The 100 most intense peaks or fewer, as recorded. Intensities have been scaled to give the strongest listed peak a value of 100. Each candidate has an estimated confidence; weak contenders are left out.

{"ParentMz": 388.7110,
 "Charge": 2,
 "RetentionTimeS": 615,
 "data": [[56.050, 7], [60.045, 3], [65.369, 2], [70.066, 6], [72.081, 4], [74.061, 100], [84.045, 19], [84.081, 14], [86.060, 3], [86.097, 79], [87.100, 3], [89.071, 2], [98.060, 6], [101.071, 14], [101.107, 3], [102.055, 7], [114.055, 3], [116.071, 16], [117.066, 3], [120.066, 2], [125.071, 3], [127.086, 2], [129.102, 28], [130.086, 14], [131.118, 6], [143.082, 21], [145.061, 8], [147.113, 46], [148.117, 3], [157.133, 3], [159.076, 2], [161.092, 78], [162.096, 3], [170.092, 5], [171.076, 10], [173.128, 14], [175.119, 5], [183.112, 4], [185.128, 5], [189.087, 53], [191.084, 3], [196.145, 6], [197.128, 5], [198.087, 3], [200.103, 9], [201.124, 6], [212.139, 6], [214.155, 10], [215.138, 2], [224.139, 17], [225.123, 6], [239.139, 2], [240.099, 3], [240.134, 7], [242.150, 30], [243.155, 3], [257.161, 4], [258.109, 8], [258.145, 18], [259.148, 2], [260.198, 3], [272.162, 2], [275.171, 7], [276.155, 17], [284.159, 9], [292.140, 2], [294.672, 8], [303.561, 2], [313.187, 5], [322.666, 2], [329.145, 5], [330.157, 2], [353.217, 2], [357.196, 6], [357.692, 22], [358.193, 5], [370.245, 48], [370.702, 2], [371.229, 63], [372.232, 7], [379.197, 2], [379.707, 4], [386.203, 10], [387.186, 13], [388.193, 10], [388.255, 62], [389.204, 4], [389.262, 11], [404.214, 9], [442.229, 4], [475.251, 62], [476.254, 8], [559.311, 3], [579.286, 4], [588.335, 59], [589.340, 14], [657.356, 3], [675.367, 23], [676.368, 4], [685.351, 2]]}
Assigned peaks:
- 60.045: immonium S
- 74.061: a1
- 84.045: immonium E-H2O
- 84.081: immonium K-NH3
- 86.097: immonium L/I
- 87.100: immonium L/I M+1
- 101.071: immonium Q
- 101.107: immonium K
- 102.055: immonium E
- 129.102: y1-H2O
- 130.086: y1-NH3
- 147.113: y1
- 148.117: y1 M+1
- 157.133: int LA-CO
- 161.092: a2
- 162.096: a2 M+1
- 171.076: b2-H2O
- 173.128: int SL-CO
- 183.112: int SL-H2O
- 185.128: int LA
- 189.087: b2
- 200.103: int AQ
- 201.124: int SL
- 240.099: int QE-H2O
- 258.109: int QE
- 258.145: y2-H2O
- 259.148: y2-H2O M+1
- 272.162: int SLA
- 276.155: y2
- 284.159: b3-H2O
- 294.672: y5(2+)
- 313.187: int LAQ
- 329.145: int AQE
- 379.707: p-H2O(2+)
- 386.203: y3-H2O
- 404.214: y3
- 442.229: int LAQE
- 475.251: y4
- 476.254: y4 M+1
- 588.335: y5
- 589.340: y5 M+1
- 657.356: y6-H2O
- 675.367: y6
- 676.368: y6 M+1
Candidate sequences: {"TSLAQEK": "99%"}
Modifications: none
Chemical formula: C32H57N9O13
Matched intensity: 62%
Backbone bonds with an ion: 6 of 6
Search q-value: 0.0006
Organism: Bos taurus
Measured neutral mass: 775.407 Da
Residues the ladder does not order: none

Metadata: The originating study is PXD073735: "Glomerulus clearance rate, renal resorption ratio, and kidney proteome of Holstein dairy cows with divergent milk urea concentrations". Derived from Bos taurus. The sample: strain: German Holstein; material: kidney cortex and medulla; medium: total mixed ration, 15% crude protein. Proteolysis: trypsin. Spectra from Q Exactive HF.